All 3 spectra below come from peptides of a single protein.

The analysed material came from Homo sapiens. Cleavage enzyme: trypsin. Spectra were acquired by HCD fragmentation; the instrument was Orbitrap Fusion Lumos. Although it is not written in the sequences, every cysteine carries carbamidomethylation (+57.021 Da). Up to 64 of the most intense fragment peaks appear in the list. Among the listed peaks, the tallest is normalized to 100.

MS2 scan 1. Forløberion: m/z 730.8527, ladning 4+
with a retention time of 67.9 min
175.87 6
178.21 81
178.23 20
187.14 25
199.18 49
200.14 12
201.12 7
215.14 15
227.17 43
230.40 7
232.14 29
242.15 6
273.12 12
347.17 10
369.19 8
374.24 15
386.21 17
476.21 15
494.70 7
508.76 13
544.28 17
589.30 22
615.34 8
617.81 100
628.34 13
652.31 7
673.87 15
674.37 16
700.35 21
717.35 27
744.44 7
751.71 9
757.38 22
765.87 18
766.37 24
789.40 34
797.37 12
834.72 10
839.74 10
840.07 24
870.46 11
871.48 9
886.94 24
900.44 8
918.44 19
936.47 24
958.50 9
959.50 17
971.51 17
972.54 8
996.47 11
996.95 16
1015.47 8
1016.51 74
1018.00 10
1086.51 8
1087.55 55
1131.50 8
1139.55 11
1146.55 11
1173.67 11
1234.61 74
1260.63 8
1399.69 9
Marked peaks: 386.21 -> y(3) +PNR, 628.34 -> y(5) +LE, 757.38 -> y(6) +E, 870.46 -> y(7) +I, 971.51 -> y(8) +T, 1399.69 -> y(12), 700.35 -> y(12)++, 765.87 -> y(13)++ +M, 886.94 -> y(14)++ +K[GG], 936.47 -> y(15)++ +V, 1018.00 -> y(16)++ +Y, 1139.55 -> y(18)++ +NE, 273.12 -> b(3) +GTN, 369.19 -> y(3)-NH3, 1131.50 -> b(10)-NH3, 766.37 -> y(13)++ 13C
Best hit: GTNIQENEYVK[GG]MGAYHTIELEPNR
Probability: 0.99
Runners-up: none in contention

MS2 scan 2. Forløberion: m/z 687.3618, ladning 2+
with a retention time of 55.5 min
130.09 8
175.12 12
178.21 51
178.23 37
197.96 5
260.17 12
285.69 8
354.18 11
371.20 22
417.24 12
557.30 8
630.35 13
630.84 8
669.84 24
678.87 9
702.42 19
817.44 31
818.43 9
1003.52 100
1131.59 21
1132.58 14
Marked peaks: 175.12 -> y(1) +R, 417.24 -> y(3) +LE, 702.42 -> y(6) +SVV, 817.44 -> y(7) +D, 1003.52 -> y(8) +W, 1131.59 -> y(9) +Q, 371.20 -> b(2) +K[GG]Q, 557.30 -> y(9)-H2O++, 354.18 -> b(2)-NH3
Best hit: K[GG]QWDSVVLER
Probability: 0.99
Runners-up: none in contention

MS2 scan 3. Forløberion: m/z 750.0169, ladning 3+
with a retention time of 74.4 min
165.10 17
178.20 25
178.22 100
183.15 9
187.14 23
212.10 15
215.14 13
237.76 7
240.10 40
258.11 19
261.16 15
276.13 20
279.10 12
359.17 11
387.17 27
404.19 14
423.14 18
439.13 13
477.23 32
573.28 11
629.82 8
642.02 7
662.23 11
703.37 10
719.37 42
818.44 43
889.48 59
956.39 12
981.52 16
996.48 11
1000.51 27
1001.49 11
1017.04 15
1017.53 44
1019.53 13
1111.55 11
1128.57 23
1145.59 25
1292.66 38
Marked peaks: 261.16 -> y(2) +NK, 477.23 -> y(4) +TD, 719.37 -> y(5) +K[GG], 818.44 -> y(6) +V, 889.48 -> y(7) +A, 1017.53 -> y(8) +Q, 1145.59 -> y(9) +Q, 1292.66 -> y(10) +F, 703.37 -> y(11)++ +L, 258.11 -> b(2) +EQ, 956.39 -> b(7), 1000.51 -> y(8)-NH3, 1128.57 -> y(9)-NH3, 240.10 -> b(2)-H2O, 387.17 -> b(3)-H2O, 662.23 -> b(5)-H2O, 276.13 -> int QF, 279.10 -> int DY, 404.19 -> int FQQ, 423.14 -> int FCD
Best hit: EQFCDYLFQQAVK[GG]TDNK
Probability: 0.99
Runners-up: none in contention

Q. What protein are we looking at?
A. Protein pelota homolog (PELO, Q9BRX2).

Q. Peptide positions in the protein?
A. GTNIQENEYVKMGAYHTIELEPNR (85-108), KQWDSVVLER (115-124), EQFCDYLFQQAVKTDNK (215-231).

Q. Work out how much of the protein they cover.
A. Coverage by residue: 51 of 385 (13%).